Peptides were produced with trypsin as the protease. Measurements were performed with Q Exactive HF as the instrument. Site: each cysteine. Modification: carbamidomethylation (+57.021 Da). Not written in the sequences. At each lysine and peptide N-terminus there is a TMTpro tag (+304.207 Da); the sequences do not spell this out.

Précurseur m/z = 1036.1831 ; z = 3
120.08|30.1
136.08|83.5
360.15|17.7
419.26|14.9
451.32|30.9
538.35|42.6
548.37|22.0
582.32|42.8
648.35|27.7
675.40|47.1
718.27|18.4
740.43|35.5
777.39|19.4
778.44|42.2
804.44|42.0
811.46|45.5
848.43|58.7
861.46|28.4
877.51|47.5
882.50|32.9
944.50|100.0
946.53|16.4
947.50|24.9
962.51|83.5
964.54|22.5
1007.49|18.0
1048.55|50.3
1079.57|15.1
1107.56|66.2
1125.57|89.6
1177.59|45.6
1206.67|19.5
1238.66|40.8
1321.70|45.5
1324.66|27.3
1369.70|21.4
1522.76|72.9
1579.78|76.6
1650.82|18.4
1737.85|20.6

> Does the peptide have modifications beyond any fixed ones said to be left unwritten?
Negative.

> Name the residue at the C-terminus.
Arginine, written R.

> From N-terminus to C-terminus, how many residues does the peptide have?
The peptide is 25 residues long.

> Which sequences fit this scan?
ELQEGTYIMSAGPTFETVAESCLLR (prob. 99%)

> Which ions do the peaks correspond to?
120.08 [Imm-F]; 136.08 [Imm-Y]; 648.35 [y5]; 675.40 [b3]; 777.39 [y6]; 804.44 [b4]; 848.43 [y7]; 861.46 [b5]; 944.50 [b6-18]; 947.50 [y8]; 962.51 [b6]; 1048.55 [y9]; 1107.56 [b7-18]; 1125.57 [b7]; 1177.59 [y10]; 1238.66 [b8]; 1324.66 [y11]; 1369.70 [b9]; 1522.76 [y13]; 1579.78 [y14]; 1650.82 [y15]; 1737.85 [y16]